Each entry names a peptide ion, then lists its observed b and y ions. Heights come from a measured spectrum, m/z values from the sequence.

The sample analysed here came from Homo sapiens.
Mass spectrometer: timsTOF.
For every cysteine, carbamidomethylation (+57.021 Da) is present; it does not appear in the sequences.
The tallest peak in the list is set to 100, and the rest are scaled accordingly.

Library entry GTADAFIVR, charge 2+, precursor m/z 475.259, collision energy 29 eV
345.140	24	b4
387.271	32	y3
534.340	37	y4
605.377	35	y5
720.404	81	y6
791.441	100	y7

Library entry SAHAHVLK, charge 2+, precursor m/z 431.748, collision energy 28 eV
260.197	60	y2
296.135	99	b3
359.265	69	y3
367.172	71	b4
504.231	100	b5
567.361	65	y5
603.300	69	b6
716.384	21	b7

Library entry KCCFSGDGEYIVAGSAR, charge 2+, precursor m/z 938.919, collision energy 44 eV
461.247	40	y5
560.315	70	y6
596.232	77	b4
673.399	38	y7
855.312	80	b7
1022.527	26	y10
1041.376	100	b9
1428.675	84	y14

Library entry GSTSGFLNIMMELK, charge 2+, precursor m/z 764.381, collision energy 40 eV
260.197	51	y2
389.239	54	y3
520.280	25	y4
537.230	85	b6
650.314	100	b7
651.320	44	y5
764.357	47	b8
764.404	44	y6
877.441	62	b9
878.447	96	y7
991.531	48	y8
1195.621	39	y10